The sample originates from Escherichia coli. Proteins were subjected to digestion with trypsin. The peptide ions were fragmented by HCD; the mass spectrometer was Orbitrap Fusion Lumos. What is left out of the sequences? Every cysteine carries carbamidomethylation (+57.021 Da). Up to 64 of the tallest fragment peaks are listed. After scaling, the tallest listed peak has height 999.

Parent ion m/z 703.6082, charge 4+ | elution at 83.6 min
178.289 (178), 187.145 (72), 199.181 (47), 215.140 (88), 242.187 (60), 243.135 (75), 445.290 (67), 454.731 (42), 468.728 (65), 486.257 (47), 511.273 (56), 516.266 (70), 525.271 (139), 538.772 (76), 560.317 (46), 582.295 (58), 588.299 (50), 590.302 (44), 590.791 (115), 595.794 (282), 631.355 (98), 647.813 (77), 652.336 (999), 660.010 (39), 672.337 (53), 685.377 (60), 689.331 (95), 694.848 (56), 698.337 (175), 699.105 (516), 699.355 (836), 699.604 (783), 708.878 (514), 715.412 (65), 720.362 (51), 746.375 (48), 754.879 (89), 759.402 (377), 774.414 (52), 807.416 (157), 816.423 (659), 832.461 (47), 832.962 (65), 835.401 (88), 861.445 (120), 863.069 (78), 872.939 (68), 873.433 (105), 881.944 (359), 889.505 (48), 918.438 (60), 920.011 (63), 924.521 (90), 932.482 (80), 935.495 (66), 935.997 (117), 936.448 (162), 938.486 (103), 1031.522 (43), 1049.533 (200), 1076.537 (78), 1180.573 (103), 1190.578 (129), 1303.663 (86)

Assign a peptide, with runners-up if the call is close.
* IEKDWYTLMNTIINGSASE[+14.0157]ADAARK 0.90

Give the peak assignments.
215.140 -> a(2), 243.135 -> b(2), 445.290 -> y(4), 468.728 -> b(7)²⁺, 486.257 -> b(4), 516.266 -> b(8)-H2O²⁺, 525.271 -> b(8)²⁺, 538.772 -> y(11)²⁺, 560.317 -> y(5), 588.299 -> y(17)³⁺, 590.791 -> b(9)²⁺, 595.794 -> y(12)²⁺, 631.355 -> y(6), 647.813 -> b(10)²⁺, 652.336 -> y(13)²⁺, 672.337 -> b(5), 689.331 -> b(11)-H2O²⁺, 698.337 -> b(11)²⁺, 699.105 -> prec-H2O⁴⁺, 699.355 -> prec-NH3⁴⁺, 699.604 -> prec-NH3⁴⁺ iso1, 708.878 -> y(14)²⁺, 754.879 -> b(12)²⁺, 759.402 -> y(15)²⁺, 774.414 -> y(7), 807.416 -> y(16)-H2O²⁺, 816.423 -> y(16)²⁺, 835.401 -> b(6), 861.445 -> y(8), 872.939 -> y(17)-H2O²⁺, 873.433 -> y(17)-NH3²⁺, 881.944 -> y(17)²⁺, 918.438 -> b(7)-H2O, 932.482 -> y(9), 936.448 -> b(7), 938.486 -> y(18)²⁺, 1031.522 -> b(8)-H2O, 1049.533 -> b(8), 1076.537 -> y(11), 1180.573 -> b(9), 1190.578 -> y(12), 1303.663 -> y(13)

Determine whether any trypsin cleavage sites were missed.
Cleavage did not occur after K3 and R24; the total is 2.